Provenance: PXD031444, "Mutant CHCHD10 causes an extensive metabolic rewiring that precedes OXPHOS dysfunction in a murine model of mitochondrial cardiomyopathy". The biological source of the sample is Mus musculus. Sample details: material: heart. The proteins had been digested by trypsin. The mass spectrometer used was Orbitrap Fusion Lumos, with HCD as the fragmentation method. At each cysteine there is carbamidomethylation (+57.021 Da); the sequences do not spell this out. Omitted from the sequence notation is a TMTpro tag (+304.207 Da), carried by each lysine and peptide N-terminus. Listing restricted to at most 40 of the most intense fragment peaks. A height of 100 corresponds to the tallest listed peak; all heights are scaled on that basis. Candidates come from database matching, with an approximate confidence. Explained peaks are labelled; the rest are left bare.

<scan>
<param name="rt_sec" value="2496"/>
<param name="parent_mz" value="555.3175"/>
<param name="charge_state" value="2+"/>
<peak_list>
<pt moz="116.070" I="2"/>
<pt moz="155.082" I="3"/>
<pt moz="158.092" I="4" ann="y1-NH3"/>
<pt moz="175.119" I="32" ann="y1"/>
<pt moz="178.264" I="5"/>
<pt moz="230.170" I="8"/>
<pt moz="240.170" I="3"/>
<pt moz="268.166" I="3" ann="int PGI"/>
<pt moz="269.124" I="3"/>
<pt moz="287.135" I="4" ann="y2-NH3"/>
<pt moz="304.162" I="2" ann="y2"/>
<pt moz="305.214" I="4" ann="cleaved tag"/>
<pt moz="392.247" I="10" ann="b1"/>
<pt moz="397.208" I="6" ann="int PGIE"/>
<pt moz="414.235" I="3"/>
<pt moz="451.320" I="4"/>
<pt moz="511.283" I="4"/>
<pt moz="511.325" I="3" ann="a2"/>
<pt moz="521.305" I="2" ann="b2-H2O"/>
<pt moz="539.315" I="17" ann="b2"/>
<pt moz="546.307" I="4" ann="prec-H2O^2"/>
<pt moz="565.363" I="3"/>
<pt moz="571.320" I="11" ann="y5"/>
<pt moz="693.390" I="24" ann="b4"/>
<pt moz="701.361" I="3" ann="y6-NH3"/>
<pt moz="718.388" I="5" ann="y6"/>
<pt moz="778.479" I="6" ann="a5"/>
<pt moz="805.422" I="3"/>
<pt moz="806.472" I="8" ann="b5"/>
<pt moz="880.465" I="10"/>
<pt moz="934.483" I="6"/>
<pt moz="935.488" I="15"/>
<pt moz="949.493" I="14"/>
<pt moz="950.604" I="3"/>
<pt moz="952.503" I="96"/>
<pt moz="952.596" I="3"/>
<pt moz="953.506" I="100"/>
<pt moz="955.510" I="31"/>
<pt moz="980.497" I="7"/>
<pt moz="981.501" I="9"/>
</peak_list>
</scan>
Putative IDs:
- SFPGIER 0.99
Modifications: only the fixed ones | Chemical formula: C44[13C]7H81N11[15N]2O14 | Theoretical neutral mass: 1108.6201 Da | Intensity explained: 31% | Bond coverage: 5 of 6 | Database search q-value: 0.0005 | Protein match: Dimethylaniline monooxygenase [N-oxide-forming] 2 (Fmo2, Q8K2I3) | Protein positions: 159-165